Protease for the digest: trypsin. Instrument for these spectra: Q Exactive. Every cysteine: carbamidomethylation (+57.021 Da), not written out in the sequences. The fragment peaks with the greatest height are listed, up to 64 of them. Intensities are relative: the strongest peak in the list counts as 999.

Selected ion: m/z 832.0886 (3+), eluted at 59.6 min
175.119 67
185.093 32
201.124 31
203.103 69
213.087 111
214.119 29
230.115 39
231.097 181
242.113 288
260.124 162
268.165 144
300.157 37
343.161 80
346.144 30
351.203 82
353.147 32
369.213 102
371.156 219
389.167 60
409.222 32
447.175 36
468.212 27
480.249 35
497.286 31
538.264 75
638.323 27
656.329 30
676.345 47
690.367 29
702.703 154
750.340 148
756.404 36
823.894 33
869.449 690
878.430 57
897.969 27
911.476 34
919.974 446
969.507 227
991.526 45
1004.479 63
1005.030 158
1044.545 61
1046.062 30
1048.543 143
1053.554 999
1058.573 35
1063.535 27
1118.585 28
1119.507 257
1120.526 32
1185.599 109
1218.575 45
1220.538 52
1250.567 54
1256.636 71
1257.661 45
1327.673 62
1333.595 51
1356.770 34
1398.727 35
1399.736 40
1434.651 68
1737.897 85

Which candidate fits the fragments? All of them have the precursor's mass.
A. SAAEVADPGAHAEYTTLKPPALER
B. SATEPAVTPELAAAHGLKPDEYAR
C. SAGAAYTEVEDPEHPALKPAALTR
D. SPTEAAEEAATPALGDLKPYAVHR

The answer is B.

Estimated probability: 99%
Interpreted peaks: y1 175.119; y3 409.222; y4 538.264; y6 750.340; y7 878.430; y8 991.526; y9 1048.543; y10 1185.599; y11 1256.636; y12 1327.673; y13 1398.727; y14^2 756.404; y16 1737.897; y16^2 869.449; y17^2 919.974; y18^2 969.507; y19^2 1005.030; y20^2 1053.554; b3 260.124; b4 389.167; b7 656.329; y20-H2O^2 1044.545; b3-H2O 242.113; b4-H2O 371.156; b5-H2O 468.212; b7-H2O 638.323; PD-CO internal 185.093; VT internal 201.124; TE-CO internal 203.103; PD internal 213.087; AAA internal 214.119; TE internal 231.097; PAV internal 268.165; PAVT internal 369.213; y13 isotope 1399.736